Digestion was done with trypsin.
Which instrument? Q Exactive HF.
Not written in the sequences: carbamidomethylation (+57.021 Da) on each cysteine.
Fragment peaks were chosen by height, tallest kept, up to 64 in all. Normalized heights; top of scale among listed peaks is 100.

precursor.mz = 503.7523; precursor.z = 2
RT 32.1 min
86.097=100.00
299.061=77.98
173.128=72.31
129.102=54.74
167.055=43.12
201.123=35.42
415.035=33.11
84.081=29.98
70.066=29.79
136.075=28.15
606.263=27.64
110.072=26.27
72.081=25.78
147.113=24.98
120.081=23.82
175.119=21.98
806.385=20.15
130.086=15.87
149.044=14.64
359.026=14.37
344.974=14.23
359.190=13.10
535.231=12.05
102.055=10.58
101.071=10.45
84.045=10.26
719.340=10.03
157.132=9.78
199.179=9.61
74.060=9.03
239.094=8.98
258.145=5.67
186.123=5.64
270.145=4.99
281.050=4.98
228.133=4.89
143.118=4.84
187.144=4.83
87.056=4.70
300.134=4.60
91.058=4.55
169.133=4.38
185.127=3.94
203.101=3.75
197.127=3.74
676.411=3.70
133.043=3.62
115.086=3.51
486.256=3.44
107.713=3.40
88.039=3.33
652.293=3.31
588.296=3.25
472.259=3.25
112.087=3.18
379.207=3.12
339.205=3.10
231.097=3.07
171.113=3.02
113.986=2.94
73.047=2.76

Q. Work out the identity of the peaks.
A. [(175.119, "y1 +R"), (535.231, "y4 +ACE"), (606.263, "y5 +A"), (719.340, "y6 +I"), (806.385, "y7 +S"), (201.123, "b2 +SL"), (270.145, "b3-H2O"), (173.128, "a2"), (84.045, "immonium E-H2O"), (86.097, "immonium L/I"), (102.055, "immonium E"), (112.087, "immonium R-NH3"), (133.043, "immonium C(cam)")]

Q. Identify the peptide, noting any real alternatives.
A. SLSIAACER
Conf.: confident
Alternatives: n/a

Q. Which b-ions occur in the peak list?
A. b2.

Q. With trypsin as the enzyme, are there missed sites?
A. The peptide contains none.

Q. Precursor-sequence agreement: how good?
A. The deviation from the calculated m/z of 503.7529 is -1.3 ppm.